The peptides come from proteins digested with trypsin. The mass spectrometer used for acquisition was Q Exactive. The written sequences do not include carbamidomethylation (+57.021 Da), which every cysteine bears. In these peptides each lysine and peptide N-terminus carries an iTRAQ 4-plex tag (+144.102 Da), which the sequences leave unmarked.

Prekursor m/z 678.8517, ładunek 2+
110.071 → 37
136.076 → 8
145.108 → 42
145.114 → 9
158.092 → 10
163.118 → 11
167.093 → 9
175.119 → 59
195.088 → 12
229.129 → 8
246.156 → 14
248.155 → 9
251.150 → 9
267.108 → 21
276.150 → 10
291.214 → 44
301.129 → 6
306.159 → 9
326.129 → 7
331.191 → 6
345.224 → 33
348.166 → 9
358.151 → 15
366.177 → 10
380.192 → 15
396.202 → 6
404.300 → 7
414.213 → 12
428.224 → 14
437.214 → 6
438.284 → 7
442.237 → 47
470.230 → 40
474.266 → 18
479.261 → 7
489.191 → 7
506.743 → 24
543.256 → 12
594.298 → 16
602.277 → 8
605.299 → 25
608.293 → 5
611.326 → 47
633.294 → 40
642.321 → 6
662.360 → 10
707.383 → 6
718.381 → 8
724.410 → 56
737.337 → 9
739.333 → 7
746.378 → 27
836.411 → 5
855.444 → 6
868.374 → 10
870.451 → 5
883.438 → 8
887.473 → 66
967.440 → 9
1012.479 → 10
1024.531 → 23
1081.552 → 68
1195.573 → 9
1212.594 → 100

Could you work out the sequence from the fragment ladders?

Precursor at m/z 678.8517 and 2+, hence neutral mass 1355.689 Da.

y ladder, read from the C-terminal end, beginning with water plus a proton (19.018):
y1 175.119: +156.101 = R
y2 246.156: +71.037 = A
y3 345.224: +99.068 = V
y4 474.266: +129.042 = E
y5 611.326: +137.060 = H
y6 724.410: +113.084 = L/I
y7 887.473: +163.063 = Y
y8 1024.531: +137.058 = H
y9 1081.552: +57.021 = G
MH+ minus the last y ion: 275.14 = M with the terminal +144.10

Reading the b ions from the N-terminus, with a proton (1.007) as the start:
b1 276.150: +275.143 = M with the terminal +144.10
b3 470.230: +194.080 = a gap (could be G + H, in either order)
b4 633.294: +163.064 = Y
b5 746.378: +113.084 = L/I
b6 883.438: +137.060 = H
b7 1012.479: +129.041 = E
Whole peptide (MH+, less water) minus the last b ion: 326.21 = an unresolved gap

The peptide MGHYLHEVAR is the match, with a theoretical mass of 1355.689 Da. These steps cannot tell L from I.

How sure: 99%
Matched peaks: 1081.552 y(9) | 887.473 y(7) | 175.119 y(1) | 724.410 y(6) | 442.237 a(3) | 611.326 y(5) | 145.108 tag ion | 470.230 b(3) | 633.294 b(4) | 110.071 imm(H) | 345.224 y(3) | 746.378 b(5) | 605.299 a(4) | 506.743 b(7)²⁺ | 1024.531 y(8) | 267.108 internal-HE | 474.266 y(4) | 594.298 y(5)-NH3 | 380.192 internal-LHE | 358.151 internal-GHY | 246.156 y(2) | 195.088 internal-GH | 543.256 internal-YLHE | 414.213 internal-HYL | 366.177 internal-HEV | 276.150 b(1) | 158.092 y(1)-NH3 | 1012.479 b(7) | 248.155 a(1) | 251.150 internal-LH | 167.093 internal-GH-CO | 348.166 internal-HEV-H2O | 136.076 imm(Y) | 229.129 y(2)-NH3 | 718.381 a(5) | 883.438 b(6) | 479.261 internal-LHEV | 301.129 internal-HY | 437.214 internal-HEVA | 855.444 a(6) | 707.383 y(6)-NH3 | 870.451 y(7)-NH3